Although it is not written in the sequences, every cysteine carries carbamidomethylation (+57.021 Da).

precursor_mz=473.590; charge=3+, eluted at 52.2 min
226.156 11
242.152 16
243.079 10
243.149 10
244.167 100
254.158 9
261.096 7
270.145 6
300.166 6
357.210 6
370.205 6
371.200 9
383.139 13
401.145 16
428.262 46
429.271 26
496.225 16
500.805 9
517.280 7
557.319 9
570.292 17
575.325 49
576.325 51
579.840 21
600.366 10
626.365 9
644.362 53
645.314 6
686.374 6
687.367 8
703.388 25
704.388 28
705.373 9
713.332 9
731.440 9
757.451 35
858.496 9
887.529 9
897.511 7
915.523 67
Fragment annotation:
ion	m/z
y2	244.167
y5	600.366
y8	887.529
y9++	500.805
y11++	579.840
y2-H2O	226.156
b2-H2O	243.079
b4-H2O	401.145
Putative peptide: EMGTLSSLIKDPK (prob. 0.90)
Modifications: none; Bond coverage: 5 of 12; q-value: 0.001; Protein match: Oligomycin sensitivity conferral protein (LOC110520444, A0A8C7Q087); Order taken from the database: E1-M2, G3-T4, S6-L8, I9-D11, P12-K13

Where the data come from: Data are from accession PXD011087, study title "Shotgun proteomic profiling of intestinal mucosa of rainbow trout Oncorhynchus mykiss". This one is from Oncorhynchus mykiss. Sample conditions: material: posterior intestinal mucosa; treatment: Yersinia ruckeri biotype 2 (A7959-11) bath exposure; time: 3 days post exposure; extract: FASP tryptic digest. Digestion was done with trypsin. The experiment used TripleTOF 5600 as its mass spectrometer.